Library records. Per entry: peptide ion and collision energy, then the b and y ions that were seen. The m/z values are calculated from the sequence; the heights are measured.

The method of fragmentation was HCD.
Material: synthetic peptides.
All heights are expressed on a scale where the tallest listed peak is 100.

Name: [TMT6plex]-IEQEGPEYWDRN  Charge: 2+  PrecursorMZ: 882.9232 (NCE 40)
[
m/z 133.061 intensité 2 = y1+
m/z 289.162 intensité 100 = y2+
m/z 343.254 intensité 49 = b1+
m/z 404.189 intensité 11 = y3+
m/z 472.297 intensité 56 = b2+
m/z 590.268 intensité 11 = y4+
m/z 600.355 intensité 37 = b3+
m/z 729.398 intensité 36 = b4+
m/z 753.331 intensité 25 = y5+
m/z 786.419 intensité 37 = b5+
m/z 816.896 intensité 2 = b11++
m/z 882.374 intensité 1 = y6+
m/z 979.427 intensité 8 = y7+
m/z 1012.515 intensité 29 = b7+
m/z 1036.448 intensité 32 = y8+
m/z 1165.491 intensité 5 = y9+
m/z 1175.578 intensité 7 = b8+
m/z 1293.549 intensité 6 = y10+
m/z 1422.592 intensité 7 = y11+
m/z 1476.684 intensité 2 = b10+
]

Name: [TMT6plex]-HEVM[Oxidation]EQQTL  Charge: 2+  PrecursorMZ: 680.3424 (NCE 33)
[
m/z 132.102 intensité 11 = y1+
m/z 233.150 intensité 29 = y2+
m/z 361.208 intensité 8 = y3+
m/z 367.229 intensité 12 = b1+
m/z 371.691 intensité 37 = b4++
m/z 436.213 intensité 44 = b5++
m/z 489.267 intensité 1 = y4+
m/z 496.272 intensité 28 = b2+
m/z 500.242 intensité 100 = b6++
m/z 564.271 intensité 62 = b7++
m/z 595.340 intensité 47 = b3+
m/z 614.795 intensité 18 = b8++
m/z 742.376 intensité 29 = b4+
m/z 871.418 intensité 31 = b5+
m/z 999.477 intensité 34 = b6+
m/z 1127.535 intensité 9 = b7+
]

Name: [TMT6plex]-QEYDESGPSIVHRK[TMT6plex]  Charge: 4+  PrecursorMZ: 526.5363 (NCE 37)
[
m/z 335.222 intensité 5 = y3++
m/z 355.896 intensité 22 = y7+++
m/z 358.229 intensité 21 = b1+
m/z 374.903 intensité 5 = y8+++
m/z 376.276 intensité 14 = y1+
m/z 384.756 intensité 11 = y4++
m/z 441.298 intensité 12 = y5++
m/z 484.814 intensité 43 = y6++
m/z 487.271 intensité 82 = b2+
m/z 533.340 intensité 94 = y7++
m/z 561.851 intensité 93 = y8++
m/z 605.367 intensité 100 = y9++
m/z 650.335 intensité 32 = b3+
m/z 669.888 intensité 31 = y10++
m/z 727.402 intensité 23 = y11++
m/z 765.362 intensité 56 = b4+
m/z 894.404 intensité 15 = b5+
m/z 981.436 intensité 3 = b6+
m/z 1038.458 intensité 3 = b7+
]

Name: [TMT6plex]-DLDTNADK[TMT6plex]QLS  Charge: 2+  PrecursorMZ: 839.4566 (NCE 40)
[
m/z 345.197 intensité 100 = b1+
m/z 458.281 intensité 18 = b2+
m/z 573.308 intensité 79 = b3+
m/z 666.364 intensité 15 = b8++
m/z 674.356 intensité 11 = b4+
m/z 704.450 intensité 37 = y4+
m/z 730.393 intensité 16 = b9++
m/z 786.935 intensité 3 = b10++
m/z 788.399 intensité 20 = b5+
m/z 819.477 intensité 7 = y5+
m/z 859.436 intensité 11 = b6+
m/z 890.514 intensité 6 = y6+
m/z 974.463 intensité 39 = b7+
m/z 1004.557 intensité 4 = y7+
m/z 1105.605 intensité 8 = y8+
m/z 1220.632 intensité 2 = y9+
m/z 1333.716 intensité 4 = y10+
]